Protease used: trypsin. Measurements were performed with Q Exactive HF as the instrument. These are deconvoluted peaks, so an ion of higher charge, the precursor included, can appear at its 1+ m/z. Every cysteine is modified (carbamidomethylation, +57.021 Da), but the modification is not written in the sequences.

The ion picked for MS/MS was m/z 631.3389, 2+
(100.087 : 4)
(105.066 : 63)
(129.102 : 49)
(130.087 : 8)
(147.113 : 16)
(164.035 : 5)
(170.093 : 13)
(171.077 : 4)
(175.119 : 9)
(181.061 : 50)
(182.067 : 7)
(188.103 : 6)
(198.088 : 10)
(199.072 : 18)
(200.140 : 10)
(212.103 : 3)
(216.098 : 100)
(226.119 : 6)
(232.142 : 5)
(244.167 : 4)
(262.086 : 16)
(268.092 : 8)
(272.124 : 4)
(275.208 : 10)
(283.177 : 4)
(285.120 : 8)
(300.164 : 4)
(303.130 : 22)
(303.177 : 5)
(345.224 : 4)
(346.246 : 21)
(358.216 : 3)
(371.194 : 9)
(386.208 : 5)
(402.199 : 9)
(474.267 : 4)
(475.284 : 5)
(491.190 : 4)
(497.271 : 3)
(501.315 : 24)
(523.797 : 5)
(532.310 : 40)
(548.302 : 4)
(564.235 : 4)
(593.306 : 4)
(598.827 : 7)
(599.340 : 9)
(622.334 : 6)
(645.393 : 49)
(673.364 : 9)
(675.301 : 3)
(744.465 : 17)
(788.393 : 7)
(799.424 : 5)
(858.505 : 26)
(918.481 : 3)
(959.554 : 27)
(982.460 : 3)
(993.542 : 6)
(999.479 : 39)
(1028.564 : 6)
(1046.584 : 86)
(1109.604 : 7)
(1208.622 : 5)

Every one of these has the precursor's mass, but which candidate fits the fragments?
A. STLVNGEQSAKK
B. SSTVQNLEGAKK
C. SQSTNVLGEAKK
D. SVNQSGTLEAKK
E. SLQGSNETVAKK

(C)
b and y ion matches: 3 for A, 5 for B, 13 for C, 4 for D and 4 for E.

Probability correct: 99%
Assignments: 147.113 is y1+ +K; 275.208 is y2+ +K; 346.246 is y3+ +A; 475.284 is y4+ +E; 532.310 is y5+ +G; 645.393 is y6+ +L; 744.465 is y7+ +V; 858.505 is y8+ +N; 959.554 is y9+ +T; 1046.584 is y10+ +S; 523.797 is y10++; 216.098 is b2+ +SQ; 303.130 is b3+ +S; 129.102 is y1-H2O+; 130.087 is y1-NH3+; 198.088 is b2-H2O+; 199.072 is b2-NH3+; 285.120 is b3-H2O+; 188.103 is a2+; 622.334 is precursor-H2O++; 200.140 is int AK; 371.194 is int LGEA; 402.199 is int STNV